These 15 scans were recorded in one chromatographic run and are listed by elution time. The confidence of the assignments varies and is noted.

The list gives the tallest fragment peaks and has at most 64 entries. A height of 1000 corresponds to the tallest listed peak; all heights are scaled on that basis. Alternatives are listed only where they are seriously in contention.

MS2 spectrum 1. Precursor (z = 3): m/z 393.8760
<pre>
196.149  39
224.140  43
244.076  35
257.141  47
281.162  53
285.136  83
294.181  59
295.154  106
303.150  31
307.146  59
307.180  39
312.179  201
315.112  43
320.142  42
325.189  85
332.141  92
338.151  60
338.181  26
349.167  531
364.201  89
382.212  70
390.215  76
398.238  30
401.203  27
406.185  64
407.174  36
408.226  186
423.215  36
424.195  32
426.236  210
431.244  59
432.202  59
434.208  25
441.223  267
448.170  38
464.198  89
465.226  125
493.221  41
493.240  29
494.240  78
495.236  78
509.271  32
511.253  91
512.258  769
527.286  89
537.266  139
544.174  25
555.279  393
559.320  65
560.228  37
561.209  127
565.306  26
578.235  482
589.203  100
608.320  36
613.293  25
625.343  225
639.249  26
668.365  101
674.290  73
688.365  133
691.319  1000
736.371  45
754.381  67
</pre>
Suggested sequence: QIT(-h2o)TELAEHR
Reliability: moderate, 65%
Also possible: QITT(-h2o)ELAEHR - very weak, 20%
These differ only in where the modification sits.
Taxon: Homo sapiens
Fragment assignments (top candidate): 312.18 = y2, 441.22 = y3, 512.26 = y4, 625.34 = y5, 754.38 = y6, 325.19 = b3, 426.24 = b4, 555.28 = b5, 668.37 = b6, 295.15 = y2-NH3, 423.22 = y3-H2O, 424.20 = y3-NH3, 495.24 = y4-NH3, 608.32 = y5-NH3, 736.37 = y6-H2O, 224.14 = b2-H2O, 307.18 = b3-H2O, 408.23 = b4-H2O, 537.27 = b5-H2O, 398.24 = a4, 527.29 = a5

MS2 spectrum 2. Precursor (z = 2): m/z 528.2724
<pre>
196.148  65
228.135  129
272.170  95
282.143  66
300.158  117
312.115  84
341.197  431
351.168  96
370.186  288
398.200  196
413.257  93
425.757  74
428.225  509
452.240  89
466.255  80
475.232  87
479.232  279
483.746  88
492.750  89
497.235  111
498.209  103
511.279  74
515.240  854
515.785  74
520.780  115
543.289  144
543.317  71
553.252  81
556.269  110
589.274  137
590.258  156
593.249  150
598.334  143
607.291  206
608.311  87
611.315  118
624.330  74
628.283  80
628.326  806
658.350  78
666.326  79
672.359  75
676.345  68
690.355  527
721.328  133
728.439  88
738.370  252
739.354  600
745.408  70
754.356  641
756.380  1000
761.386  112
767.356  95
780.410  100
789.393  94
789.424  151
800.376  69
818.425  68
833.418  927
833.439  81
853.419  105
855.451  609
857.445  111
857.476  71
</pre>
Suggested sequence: AEVQIC(pam)HGK
Reliability: very strong, 99%
Mods: propionamide on C6
Precursor error: +6.9 ppm
Explained intensity: 45%
Backbone bonds with an ion: 6 of 8
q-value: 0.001
Taxon: Homo sapiens
Cleavage: one end was not made by the enzyme
Fragment assignments: 341.20 = y3, 515.24 = y4, 628.33 = y5, 756.38 = y6, 855.45 = y7, 428.23 = y7++, 492.75 = y8++, 300.16 = b3, 498.21 = y4-NH3, 739.35 = y6-NH3, 370.19 = y6-NH3++, 483.75 = y8-H2O++, 282.14 = b3-H2O, 228.14 = VQ internal, 312.12 = C(pam)H internal

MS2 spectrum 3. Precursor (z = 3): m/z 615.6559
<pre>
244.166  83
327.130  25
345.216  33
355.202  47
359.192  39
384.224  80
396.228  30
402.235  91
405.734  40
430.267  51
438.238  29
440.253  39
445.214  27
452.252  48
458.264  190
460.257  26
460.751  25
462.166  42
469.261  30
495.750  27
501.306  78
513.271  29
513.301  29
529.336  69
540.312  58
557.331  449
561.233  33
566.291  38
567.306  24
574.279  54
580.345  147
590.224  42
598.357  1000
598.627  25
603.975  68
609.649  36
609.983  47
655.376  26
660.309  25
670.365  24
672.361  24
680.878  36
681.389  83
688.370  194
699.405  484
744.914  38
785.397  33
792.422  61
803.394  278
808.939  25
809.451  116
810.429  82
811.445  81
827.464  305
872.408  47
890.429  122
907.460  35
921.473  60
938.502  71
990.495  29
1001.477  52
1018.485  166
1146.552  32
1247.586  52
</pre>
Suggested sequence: KTEVVMN(deam)SQQTPVGTPK
Reliability: very strong, 99%
Mods: deamidation on N7
Precursor error: +5.9 ppm
Explained intensity: 82%
Backbone bonds with an ion: 13 of 16
Taxon: Homo sapiens
Fragment assignments: 244.17 = y2, 345.22 = y3, 402.24 = y4, 501.31 = y5, 598.36 = y6, 699.41 = y7, 827.46 = y8, 359.19 = b3, 458.26 = b4, 557.33 = b5, 688.37 = b6, 803.39 = b7, 890.43 = b8, 1018.49 = b9, 1146.55 = b10, 1247.59 = b11, 384.22 = y4-H2O, 580.35 = y6-H2O, 681.39 = y7-H2O, 809.45 = y8-H2O, 810.43 = y8-NH3, 938.50 = y9-NH3, 469.26 = y9-H2O++, 513.27 = y10-NH3++, 440.25 = b4-H2O, 540.31 = b5-NH3, 670.37 = b6-H2O, 785.40 = b7-H2O, 872.41 = b8-H2O, 430.27 = a4, 529.34 = a5, 990.50 = a9, 609.65 = precursor-H2O+++, 609.98 = precursor-NH3+++, 445.21 = VVMN(deam) internal, 452.25 = PVGTP internal, 462.17 = MN(deam)SQ internal

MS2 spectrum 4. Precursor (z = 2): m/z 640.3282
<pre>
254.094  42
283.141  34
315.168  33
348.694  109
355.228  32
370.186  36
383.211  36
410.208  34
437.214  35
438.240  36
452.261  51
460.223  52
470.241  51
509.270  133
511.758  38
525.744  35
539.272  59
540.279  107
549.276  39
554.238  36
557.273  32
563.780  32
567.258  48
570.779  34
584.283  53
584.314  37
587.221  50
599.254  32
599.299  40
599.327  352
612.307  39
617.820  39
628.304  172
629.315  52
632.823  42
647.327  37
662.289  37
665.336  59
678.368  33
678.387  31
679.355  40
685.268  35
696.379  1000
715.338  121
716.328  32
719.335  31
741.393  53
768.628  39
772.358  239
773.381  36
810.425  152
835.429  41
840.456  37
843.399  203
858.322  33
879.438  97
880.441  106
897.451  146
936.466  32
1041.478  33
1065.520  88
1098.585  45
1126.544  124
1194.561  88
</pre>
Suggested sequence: IT(-h2o)WSNPPAQGAR
Reliability: very weak, 30%
Fragment assignments: 599.33 = y6, 696.38 = y7, 348.69 = y7++, 810.43 = y8, 897.45 = y9, 383.21 = b3, 470.24 = b4, 584.28 = b5, 679.36 = y7-NH3, 879.44 = y9-H2O, 880.44 = y9-NH3, 1065.52 = y10-H2O, 567.26 = b5-NH3

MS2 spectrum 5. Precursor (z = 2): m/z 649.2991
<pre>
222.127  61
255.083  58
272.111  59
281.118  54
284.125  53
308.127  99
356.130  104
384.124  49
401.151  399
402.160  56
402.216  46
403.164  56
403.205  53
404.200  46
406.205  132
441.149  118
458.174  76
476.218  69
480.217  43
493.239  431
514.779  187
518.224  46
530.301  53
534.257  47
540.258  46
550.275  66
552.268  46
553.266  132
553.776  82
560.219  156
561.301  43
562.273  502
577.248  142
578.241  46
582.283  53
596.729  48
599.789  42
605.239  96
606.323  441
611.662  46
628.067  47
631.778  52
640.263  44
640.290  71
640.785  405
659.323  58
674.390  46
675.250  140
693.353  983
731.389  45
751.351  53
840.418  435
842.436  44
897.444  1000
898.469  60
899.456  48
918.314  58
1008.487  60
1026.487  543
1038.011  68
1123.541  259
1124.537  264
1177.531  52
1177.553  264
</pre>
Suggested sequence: C(pam)PEGFSLSSSGR
Reliability: very strong, 99%
Mods: propionamide on C1
Precursor error: +5.2 ppm
Explained intensity: 69%
Backbone bonds with an ion: 8 of 11
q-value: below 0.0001
Taxon: Homo sapiens
Cleavage: one end was not made by the enzyme
Fragment assignments: 406.21 = y4, 493.24 = y5, 606.32 = y6, 693.35 = y7, 840.42 = y8, 897.44 = y9, 1026.49 = y10, 1123.54 = y11, 562.27 = y11++, 272.11 = b2, 401.15 = b3, 458.17 = b4, 605.24 = b5, 1008.49 = y10-H2O, 553.27 = y11-H2O++, 577.25 = a5, 640.29 = precursor-H2O++, 640.79 = precursor-NH3++, 284.13 = PEG internal, 518.22 = PEGFS internal, 1124.54 = y11 isotope

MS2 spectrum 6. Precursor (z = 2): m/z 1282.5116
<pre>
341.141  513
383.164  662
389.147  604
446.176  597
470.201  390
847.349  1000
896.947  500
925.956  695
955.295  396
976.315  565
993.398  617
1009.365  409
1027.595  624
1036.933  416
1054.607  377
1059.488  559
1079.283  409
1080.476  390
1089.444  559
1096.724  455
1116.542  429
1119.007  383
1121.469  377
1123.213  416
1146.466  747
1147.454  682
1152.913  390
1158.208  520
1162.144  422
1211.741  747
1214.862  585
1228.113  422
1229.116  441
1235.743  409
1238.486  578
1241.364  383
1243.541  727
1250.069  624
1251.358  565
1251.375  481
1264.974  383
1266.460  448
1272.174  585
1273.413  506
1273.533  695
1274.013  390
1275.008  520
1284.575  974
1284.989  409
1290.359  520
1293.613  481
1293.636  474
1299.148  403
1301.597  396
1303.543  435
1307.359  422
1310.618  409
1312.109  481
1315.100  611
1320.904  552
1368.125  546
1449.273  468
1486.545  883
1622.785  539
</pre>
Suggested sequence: none found

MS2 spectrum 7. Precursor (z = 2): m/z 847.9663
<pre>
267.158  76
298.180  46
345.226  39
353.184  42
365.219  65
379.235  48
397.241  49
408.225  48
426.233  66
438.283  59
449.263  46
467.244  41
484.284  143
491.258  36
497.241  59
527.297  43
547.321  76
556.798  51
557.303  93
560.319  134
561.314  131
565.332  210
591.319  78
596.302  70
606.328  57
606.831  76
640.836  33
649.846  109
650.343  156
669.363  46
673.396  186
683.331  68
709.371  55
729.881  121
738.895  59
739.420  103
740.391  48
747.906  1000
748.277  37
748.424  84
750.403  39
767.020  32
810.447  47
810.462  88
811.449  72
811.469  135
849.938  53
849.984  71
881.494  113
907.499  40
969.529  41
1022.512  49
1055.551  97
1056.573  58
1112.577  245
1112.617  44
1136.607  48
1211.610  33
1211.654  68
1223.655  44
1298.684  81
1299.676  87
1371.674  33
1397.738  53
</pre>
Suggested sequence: SLPVSVGSSAHLSQGLR
Reliability: very strong, 99%
Mods: none
Precursor error: +4.1 ppm
Explained intensity: 58%
Backbone bonds with an ion: 11 of 16
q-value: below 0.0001
Taxon: Homo sapiens
Cleavage: one end was not made by the enzyme
Fragment assignments: 345.23 = y3, 560.32 = y5, 673.40 = y6, 810.46 = y7, 881.49 = y8, 1055.55 = y10, 1112.58 = y11, 556.80 = y11++, 1211.65 = y12, 606.33 = y12++, 1298.68 = y13, 649.85 = y13++, 1397.74 = y14, 747.91 = y15++, 298.18 = b3, 397.24 = b4, 484.28 = b5, 1022.51 = b11, 640.84 = y13-H2O++, 738.90 = y15-H2O++, 379.24 = b4-H2O, 565.33 = b6-H2O, 606.83 = y12++ isotope, 650.34 = y13++ isotope, 1299.68 = y13 isotope

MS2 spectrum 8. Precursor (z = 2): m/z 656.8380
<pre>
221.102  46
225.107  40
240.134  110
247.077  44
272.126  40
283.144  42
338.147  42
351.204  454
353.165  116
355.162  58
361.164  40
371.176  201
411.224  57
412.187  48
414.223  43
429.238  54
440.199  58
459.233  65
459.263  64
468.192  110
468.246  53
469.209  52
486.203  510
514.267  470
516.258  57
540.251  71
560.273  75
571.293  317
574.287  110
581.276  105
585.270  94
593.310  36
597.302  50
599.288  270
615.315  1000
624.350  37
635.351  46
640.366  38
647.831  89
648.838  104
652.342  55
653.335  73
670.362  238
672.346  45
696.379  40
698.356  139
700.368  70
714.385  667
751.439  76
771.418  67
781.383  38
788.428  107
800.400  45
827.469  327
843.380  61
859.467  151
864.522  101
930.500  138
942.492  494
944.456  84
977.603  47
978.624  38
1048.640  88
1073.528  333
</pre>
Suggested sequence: (pyro)-EKMDLVTYFGK
Reliability: moderate, 70%
Fragment assignments: 351.20 = y3, 514.27 = y4, 615.32 = y5, 714.39 = y6, 827.47 = y7, 942.49 = y8, 1073.53 = y9, 240.13 = b2, 371.18 = b3, 486.20 = b4, 599.29 = b5, 698.36 = b6, 597.30 = y5-H2O, 696.38 = y6-H2O, 353.17 = b3-H2O, 468.19 = b4-H2O, 581.28 = b5-H2O, 944.46 = b8-H2O, 571.29 = a5, 670.36 = a6, 647.83 = precursor-H2O++, 247.08 = MD internal, 412.19 = TYF internal, 429.24 = DLVT internal, 469.21 = TYFG internal

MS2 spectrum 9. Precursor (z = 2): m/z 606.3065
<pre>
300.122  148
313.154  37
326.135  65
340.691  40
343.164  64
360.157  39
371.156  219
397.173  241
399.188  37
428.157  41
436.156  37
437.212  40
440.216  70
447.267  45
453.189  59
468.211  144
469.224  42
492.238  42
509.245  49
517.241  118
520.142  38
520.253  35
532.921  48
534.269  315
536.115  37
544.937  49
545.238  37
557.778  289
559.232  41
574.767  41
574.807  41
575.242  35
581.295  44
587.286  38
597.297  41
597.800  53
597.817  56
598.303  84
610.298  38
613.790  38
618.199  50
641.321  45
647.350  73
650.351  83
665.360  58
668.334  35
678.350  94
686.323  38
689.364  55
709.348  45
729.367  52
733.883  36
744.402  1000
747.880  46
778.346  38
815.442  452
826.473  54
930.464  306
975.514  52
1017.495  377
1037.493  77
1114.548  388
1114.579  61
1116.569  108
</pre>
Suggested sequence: PPSDAPLPFDR
Reliability: very strong, 99%
Mods: none
Precursor error: +0.2 ppm
Explained intensity: 68%
Backbone bonds with an ion: 9 of 10
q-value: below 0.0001
Taxon: Homo sapiens
Cleavage: one end was not made by the enzyme
Fragment assignments: 437.21 = y3, 534.27 = y4, 647.35 = y5, 744.40 = y6, 815.44 = y7, 930.46 = y8, 1017.50 = y9, 509.25 = y9++, 1114.55 = y10, 557.78 = y10++, 397.17 = b4, 468.21 = b5, 678.35 = b7, 1037.49 = b10, 517.24 = y4-NH3, 440.22 = a5, 650.35 = a7, 597.30 = precursor-H2O++, 597.80 = precursor-NH3++, 360.16 = PFD internal, 371.16 = PSDA internal, 581.30 = PSDAPL internal

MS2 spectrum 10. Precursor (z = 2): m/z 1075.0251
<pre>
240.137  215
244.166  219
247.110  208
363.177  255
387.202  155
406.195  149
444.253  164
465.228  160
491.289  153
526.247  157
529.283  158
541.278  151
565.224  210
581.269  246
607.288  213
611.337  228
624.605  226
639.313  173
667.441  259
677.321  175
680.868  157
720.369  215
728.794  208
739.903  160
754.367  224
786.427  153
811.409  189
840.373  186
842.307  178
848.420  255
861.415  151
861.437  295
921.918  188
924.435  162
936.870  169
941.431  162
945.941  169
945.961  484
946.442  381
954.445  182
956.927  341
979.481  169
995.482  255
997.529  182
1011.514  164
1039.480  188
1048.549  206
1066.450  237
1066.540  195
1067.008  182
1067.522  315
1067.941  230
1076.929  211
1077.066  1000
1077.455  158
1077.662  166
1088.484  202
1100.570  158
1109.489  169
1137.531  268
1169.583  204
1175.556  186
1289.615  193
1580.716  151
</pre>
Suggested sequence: ASVPTIQDQASAMQLSQC(pam)AK isolated at M+1
Reliability: weak, 40%
Also possible: ASVPTIQ(deam)DQASAMQLSQC(pam)AK - very weak, 30%; ASVPTIQDQ(deam)ASAMQLSQC(pam)AK - very weak, 15%
Taxon: Homo sapiens
Fragment assignments (top candidate): 607.29 = y5, 720.37 = y6, 848.42 = y7, 979.48 = y8, 1137.53 = y10, 945.96 = y17++, 995.48 = y18++, 1011.51 = b10, 1169.58 = b12, 240.14 = b3-H2O

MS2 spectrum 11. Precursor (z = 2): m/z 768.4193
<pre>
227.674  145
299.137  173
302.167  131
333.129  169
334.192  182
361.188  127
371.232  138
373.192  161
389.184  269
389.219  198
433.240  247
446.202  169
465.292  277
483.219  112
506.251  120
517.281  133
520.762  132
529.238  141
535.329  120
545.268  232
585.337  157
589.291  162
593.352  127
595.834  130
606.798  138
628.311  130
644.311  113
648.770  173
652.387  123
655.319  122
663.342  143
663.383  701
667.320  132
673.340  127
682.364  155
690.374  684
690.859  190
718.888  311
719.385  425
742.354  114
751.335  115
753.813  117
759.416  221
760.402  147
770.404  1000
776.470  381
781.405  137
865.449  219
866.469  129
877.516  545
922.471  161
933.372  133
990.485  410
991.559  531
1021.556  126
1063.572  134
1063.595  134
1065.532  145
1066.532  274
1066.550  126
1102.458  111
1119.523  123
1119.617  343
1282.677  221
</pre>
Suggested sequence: VGPYQNTIGAAFVAK
Reliability: very strong, 99%
Mods: none
Precursor error: +6.3 ppm
Explained intensity: 41%
Backbone bonds with an ion: 9 of 14
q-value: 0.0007
Taxon: Homo sapiens
Cleavage: one end was not made by the enzyme
Fragment assignments: 535.33 = y5, 663.38 = y7, 776.47 = y8, 877.52 = y9, 991.56 = y10, 1119.62 = y11, 1282.68 = y12, 690.37 = y13++, 718.89 = y14++, 545.27 = b5, 742.35 = b7-H2O, 517.28 = a5, 759.42 = precursor-H2O++, 389.18 = PYQ internal, 389.22 = AAFV internal, 446.20 = GPYQ internal, 719.39 = y14++ isotope

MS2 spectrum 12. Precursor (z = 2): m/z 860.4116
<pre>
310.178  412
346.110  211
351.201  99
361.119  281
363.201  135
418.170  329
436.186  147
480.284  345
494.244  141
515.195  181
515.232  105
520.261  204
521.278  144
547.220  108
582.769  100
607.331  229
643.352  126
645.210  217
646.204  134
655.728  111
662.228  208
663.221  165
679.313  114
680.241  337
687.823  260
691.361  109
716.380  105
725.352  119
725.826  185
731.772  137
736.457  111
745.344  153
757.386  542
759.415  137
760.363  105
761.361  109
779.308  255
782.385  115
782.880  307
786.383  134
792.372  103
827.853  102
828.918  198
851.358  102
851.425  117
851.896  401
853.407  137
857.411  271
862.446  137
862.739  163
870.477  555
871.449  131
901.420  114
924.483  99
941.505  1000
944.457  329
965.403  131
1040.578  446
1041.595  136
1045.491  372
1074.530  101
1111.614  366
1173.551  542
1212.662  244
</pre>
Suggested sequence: MNDM(ox)TAVALNYGIYK
Reliability: very strong, 98%
Mods: oxidation on M4
Precursor error: +4.6 ppm
Explained intensity: 43%
Backbone bonds with an ion: 10 of 14
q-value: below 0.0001
Taxon: Homo sapiens
Cleavage: one end was not made by the enzyme
Fragment assignments: 310.18 = y2, 480.28 = y4, 643.35 = y5, 757.39 = y6, 870.48 = y7, 941.51 = y8, 1040.58 = y9, 1111.61 = y10, 1212.66 = y11, 361.12 = b3, 680.24 = b6, 779.31 = b7, 924.48 = y8-NH3, 786.38 = y14-NH3++, 662.23 = b6-H2O, 663.22 = b6-NH3, 851.90 = precursor-NH3++

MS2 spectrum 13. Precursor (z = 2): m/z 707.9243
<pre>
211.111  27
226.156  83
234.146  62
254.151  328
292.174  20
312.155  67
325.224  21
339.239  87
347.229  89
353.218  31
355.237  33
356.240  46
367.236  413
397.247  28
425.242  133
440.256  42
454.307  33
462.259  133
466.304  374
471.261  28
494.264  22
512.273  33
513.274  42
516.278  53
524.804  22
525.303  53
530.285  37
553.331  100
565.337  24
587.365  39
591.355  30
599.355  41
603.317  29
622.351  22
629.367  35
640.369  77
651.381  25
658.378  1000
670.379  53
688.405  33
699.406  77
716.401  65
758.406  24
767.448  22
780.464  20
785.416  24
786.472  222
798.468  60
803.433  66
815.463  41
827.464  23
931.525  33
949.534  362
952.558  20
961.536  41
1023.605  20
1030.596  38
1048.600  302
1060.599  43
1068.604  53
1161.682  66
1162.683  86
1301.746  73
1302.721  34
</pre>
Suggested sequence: (+26)-VQIVYKPVDLSK
Reliability: strong, 90%
Mods: an acetaldehyde adduct on the N-terminus
Precursor error: +7.7 ppm
Explained intensity: 75%
Backbone bonds with an ion: 8 of 11
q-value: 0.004
Taxon: Homo sapiens
Fragment assignments: 234.15 = y2, 347.23 = y3, 462.26 = y4, 658.38 = y6, 786.47 = y7, 949.53 = y8, 1048.60 = y9, 524.80 = y9++, 1161.68 = y10, 254.15 = b2, 367.24 = b3, 466.30 = b4, 629.37 = b5, 1068.60 = b9, 591.36 = b10++, 640.37 = y6-H2O, 931.53 = y8-H2O, 1030.60 = y9-H2O, 226.16 = a2, 339.24 = a3, 699.41 = precursor-NH3++, 312.16 = PVD internal, 325.22 = KPV internal, 425.24 = PVDL internal, 512.27 = PVDLS internal, 1162.68 = y10 isotope

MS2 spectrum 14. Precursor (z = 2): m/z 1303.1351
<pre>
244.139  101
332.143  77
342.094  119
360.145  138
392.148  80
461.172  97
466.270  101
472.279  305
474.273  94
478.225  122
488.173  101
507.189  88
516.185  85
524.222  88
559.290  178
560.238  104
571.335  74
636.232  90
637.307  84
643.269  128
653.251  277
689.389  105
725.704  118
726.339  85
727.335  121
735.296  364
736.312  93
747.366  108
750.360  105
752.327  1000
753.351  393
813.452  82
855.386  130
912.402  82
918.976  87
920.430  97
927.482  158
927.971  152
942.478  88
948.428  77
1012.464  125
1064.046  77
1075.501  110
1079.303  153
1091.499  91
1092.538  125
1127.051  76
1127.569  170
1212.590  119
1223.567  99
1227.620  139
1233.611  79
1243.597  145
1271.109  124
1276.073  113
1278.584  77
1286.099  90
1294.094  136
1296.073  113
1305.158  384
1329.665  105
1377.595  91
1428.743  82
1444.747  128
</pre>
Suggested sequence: FEDNFVPEISVTTPSQNEVPEVK
Reliability: strong, 85%
Mods: none
Precursor error: -1.5 ppm
Explained intensity: 32%
Backbone bonds with an ion: 8 of 22
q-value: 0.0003
Taxon: Homo sapiens
Cleavage: one end was not made by the enzyme
Fragment assignments: 472.28 = y4, 571.34 = y5, 942.48 = y8, 1227.62 = y11, 927.48 = y17++, 392.15 = b3, 653.25 = b5, 752.33 = b6, 1091.50 = b9, 918.98 = y17-NH3++, 488.17 = b4-H2O, 636.23 = b5-NH3, 735.30 = b6-NH3

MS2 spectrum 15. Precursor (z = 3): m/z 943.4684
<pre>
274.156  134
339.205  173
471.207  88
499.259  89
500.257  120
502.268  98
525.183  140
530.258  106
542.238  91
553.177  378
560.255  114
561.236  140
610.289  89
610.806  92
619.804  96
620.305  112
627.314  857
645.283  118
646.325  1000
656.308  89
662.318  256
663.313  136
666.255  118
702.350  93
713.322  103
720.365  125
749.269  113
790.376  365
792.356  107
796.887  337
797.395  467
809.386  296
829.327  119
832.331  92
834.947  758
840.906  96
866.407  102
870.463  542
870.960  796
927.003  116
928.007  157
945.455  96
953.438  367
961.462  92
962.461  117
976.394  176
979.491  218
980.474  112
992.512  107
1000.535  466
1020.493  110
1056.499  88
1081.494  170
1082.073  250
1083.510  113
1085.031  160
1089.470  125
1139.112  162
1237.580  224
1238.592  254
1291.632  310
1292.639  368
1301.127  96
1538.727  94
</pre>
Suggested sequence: VQC(triox)C(pam)LYFIAPSGHGLKPLDIEFMK
Reliability: weak, 40%
Fragment assignments: 992.51 = y8, 834.95 = y15++, 870.46 = y16++, 927.00 = y17++, 1000.54 = y18++, 1082.07 = y19++, 1301.13 = y22++, 553.18 = b4, 666.26 = b5, 829.33 = b6, 976.39 = b7, 1089.47 = b8, 1292.64 = y22-NH3++, 525.18 = a4, 870.96 = y16++ isotope

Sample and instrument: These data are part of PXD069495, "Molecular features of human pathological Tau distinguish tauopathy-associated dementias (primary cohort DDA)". The material is from Homo sapiens. Sample details: material: cerebral cortex; clinical group: Alzheimer disease; extract: sarkosyl-insoluble fraction. Digestion protease: trypsin. Spectra from timsTOF Pro.